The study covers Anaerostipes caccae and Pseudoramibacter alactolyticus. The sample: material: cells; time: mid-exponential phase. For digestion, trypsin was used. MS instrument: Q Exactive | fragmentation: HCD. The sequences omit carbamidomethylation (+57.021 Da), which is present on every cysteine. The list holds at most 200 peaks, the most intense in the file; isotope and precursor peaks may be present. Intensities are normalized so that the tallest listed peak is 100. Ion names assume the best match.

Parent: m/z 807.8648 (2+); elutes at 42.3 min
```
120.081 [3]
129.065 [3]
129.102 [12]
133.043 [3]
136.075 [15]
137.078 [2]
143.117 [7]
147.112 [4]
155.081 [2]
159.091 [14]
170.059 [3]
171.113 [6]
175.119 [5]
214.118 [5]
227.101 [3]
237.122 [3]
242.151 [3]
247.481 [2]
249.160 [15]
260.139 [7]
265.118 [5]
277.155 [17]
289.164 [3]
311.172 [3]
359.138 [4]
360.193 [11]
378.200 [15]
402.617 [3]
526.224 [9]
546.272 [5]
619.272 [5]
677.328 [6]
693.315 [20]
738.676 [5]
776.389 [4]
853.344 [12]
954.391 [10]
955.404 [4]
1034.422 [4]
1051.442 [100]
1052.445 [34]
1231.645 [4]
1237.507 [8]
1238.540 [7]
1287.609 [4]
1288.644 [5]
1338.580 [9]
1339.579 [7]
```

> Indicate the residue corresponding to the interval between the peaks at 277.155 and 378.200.
Subtraction gives 101.045, which matches the residue mass of threonine (T) (101.048).

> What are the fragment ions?
120.081: immonium F
133.043: immonium C(cam)
136.075: immonium Y
137.078: immonium Y isotope
159.091: immonium W
175.119: y1
237.122: internal YT-CO
249.160: a2
265.118: internal YT
277.155: b2
289.164: y2
359.138: internal PTC
360.193: b3-H2O
378.200: b3
526.224: y8(2+)
546.272: b4-H2O
619.272: y9(2+)
693.315: y5
853.344: y6
954.391: y7
1034.422: y8-NH3
1051.442: y8
1052.445: y8 isotope
1237.507: y9
1338.580: y10
1339.579: y10 isotope

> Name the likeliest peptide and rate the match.
LYTWPTCPFCNR (0.99)

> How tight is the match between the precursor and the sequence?
+1.9 ppm, based on a calculated m/z of 807.8632.